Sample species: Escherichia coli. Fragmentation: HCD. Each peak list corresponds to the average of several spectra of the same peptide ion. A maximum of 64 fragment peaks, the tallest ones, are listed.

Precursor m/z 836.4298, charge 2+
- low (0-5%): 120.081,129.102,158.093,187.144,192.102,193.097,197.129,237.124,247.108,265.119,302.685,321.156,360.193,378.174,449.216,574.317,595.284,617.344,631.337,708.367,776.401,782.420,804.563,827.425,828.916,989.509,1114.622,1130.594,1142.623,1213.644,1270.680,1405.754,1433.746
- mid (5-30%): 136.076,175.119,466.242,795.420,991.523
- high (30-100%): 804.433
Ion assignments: 136.076: imm. Y, 158.093: y1-NH3, 175.119: y1, 237.124: a2, 247.108: b2-H2O, 265.119: b2, 321.156: y2-NH3, 360.193: b3-H2O, 378.174: y3-NH3, 449.216: y4-NH3, 466.242: y4, 574.317: y10 2+, 595.284: y5, 617.344: b5-CH4SO, 708.367: y6, 804.433: precursor-CH4SO 2+, 827.425: precursor-H2O 2+, 991.523: y9, 1130.594: y10-NH3, 1142.623: b10-CH4SO, 1270.680: b12-CH4SO, 1433.746: b13-CH4SO
Top hit: YTIM[Oxidation]RPVSIEAGYR, probability 0.99
PTMs: oxidation on M4
Theoretical neutral mass: 1670.8450 Da
Intensity explained: 83%
Backbone bonds with an ion: 7 of 13
Protein: Outer membrane protein YfaZ (yfaZ, P76471)
Protein positions: 140-153
Residues whose order the peaks leave open: Y1-T2, I3-M4, P6-S8, A11-Y13